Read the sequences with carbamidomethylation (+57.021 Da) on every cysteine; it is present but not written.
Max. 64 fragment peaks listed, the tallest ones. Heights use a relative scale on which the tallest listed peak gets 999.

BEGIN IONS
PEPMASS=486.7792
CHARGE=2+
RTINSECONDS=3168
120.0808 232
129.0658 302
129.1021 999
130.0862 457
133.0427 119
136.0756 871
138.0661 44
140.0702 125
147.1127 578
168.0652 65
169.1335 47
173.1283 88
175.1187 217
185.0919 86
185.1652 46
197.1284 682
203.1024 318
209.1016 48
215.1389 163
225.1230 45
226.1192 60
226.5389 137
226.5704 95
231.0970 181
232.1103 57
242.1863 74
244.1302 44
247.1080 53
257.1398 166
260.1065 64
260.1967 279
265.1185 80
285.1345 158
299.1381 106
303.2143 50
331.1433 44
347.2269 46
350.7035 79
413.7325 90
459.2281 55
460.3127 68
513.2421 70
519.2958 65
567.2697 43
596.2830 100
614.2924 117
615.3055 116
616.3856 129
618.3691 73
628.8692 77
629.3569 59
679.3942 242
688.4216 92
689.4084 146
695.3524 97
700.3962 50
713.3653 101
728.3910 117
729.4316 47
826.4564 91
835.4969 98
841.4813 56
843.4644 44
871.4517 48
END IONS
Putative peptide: HFLDTVLK - near certain, 99%
Mods: none; Chemical formula: C46H73N11O12; Calculated monoisotopic mass: 971.5440 Da; Precursor error: -0.2 ppm; Matched intensity: 40%; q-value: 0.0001; From protein: Tetratricopeptide repeat protein (Ferpe_0241, H9UA47); Protein's organism: Fervidobacterium pennivorans; Neutral mass: 971.544 Da; Residues the ladder does not order: L3-D4
Ion assignments: 120.0808 = immonium F; 129.1021 = y1-H2O; 130.0862 = y1-NH3; 147.1127 = y1; 242.1863 = y2-H2O; 257.1398 = a2; 260.1967 = y2; 285.1345 = b2; 413.7325 = b7 2+; 460.3127 = y4; 513.2421 = b4; 596.2830 = b5-H2O; 614.2924 = b5; 688.4216 = y6; 695.3524 = b6-H2O; 713.3653 = b6; 826.4564 = b7; 835.4969 = y7

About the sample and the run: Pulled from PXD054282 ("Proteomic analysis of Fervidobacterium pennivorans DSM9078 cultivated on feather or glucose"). This sample is of Fervidobacterium pennivorans DSM 9078 origin. Conditions of this sample: strain: DSM 9078; genome: CP003260. Protease used: trypsin. Analysis was carried out on Orbitrap Exploris 480.